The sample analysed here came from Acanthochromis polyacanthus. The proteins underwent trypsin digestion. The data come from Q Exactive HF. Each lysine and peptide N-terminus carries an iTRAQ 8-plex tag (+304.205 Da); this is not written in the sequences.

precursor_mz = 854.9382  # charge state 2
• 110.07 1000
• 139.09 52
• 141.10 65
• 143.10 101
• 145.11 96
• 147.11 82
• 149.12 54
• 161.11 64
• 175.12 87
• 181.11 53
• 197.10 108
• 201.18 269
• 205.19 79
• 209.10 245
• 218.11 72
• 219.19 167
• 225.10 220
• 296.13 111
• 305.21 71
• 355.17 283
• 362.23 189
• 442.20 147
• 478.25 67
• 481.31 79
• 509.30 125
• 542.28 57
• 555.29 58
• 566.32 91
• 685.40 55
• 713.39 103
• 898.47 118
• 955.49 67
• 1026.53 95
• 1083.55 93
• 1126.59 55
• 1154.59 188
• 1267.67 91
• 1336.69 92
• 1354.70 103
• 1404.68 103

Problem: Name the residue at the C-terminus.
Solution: Q (glutamine).

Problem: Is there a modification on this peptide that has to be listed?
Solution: No modification to report.

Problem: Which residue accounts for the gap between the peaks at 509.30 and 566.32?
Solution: The distance between the peaks is 57.02, which fits the residue mass of glycine (G), 57.02.

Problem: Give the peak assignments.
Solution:
y2+: 218.11
y3+: 355.17
y4+: 442.20
y5+: 555.29
b1+: 362.23
b2+: 509.30
b3+: 566.32
b4+: 713.39
b6+: 898.47
b7+: 955.49
b8+: 1026.53
b9+: 1083.55
b10+: 1154.59
b11+: 1267.67
b12+: 1354.70
b12-H2O+: 1336.69
a2+: 481.31
a4+: 685.40
a10+: 1126.59
int. HA-CO: 181.11
int. SH-CO: 197.10
int. HA: 209.10
int. SH: 225.10
int. SHA: 296.13
immonium H: 110.07
whole tag: 305.21

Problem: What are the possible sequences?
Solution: GFGFGQGAGALSHAQ (near certain, 99%)